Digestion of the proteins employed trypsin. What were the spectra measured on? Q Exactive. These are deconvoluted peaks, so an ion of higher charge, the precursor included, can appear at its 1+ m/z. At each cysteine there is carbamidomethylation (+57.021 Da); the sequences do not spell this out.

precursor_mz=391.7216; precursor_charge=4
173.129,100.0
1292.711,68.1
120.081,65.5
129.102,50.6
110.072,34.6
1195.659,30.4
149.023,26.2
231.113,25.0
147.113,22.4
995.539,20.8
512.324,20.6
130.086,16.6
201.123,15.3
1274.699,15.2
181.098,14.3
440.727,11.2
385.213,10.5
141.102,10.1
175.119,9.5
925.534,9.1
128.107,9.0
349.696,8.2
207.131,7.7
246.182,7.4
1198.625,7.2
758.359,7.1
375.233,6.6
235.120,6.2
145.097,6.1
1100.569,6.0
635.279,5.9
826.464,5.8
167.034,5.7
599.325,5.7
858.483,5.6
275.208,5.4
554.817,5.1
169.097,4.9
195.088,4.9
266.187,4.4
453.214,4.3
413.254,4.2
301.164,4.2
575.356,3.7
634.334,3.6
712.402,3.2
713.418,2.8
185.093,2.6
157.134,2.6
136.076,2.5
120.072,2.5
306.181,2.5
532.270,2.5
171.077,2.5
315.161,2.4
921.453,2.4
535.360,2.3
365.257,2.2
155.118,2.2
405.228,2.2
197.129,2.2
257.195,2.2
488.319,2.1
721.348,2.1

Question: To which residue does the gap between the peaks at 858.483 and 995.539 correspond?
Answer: It works out to 137.056, which fits histidine (H) (residue mass 137.059).

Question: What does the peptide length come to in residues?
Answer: 14 residues in total.

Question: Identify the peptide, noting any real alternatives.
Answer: SLAPSIHGHEFIKK (99%)

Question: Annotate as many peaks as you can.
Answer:
* 110.072 = immonium H
* 120.081 = immonium F
* 129.102 = y1-18
* 130.086 = y1-17
* 141.102 = int. AP-28
* 147.113 = y1
* 169.097 = int. AP
* 173.129 = a2
* 185.093 = int. PS
* 195.088 = int. HG
* 201.123 = b2
* 257.195 = y2-18
* 275.208 = y2
* 535.360 = y4
* 554.817 = y9^2
* 858.483 = y7
* 995.539 = y8
* 1195.659 = y10
* 1274.699 = y11-18
* 1292.711 = y11

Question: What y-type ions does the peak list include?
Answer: y1, y2, y4, y7, y8, y9, y10 and y11.

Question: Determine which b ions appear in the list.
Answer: b2.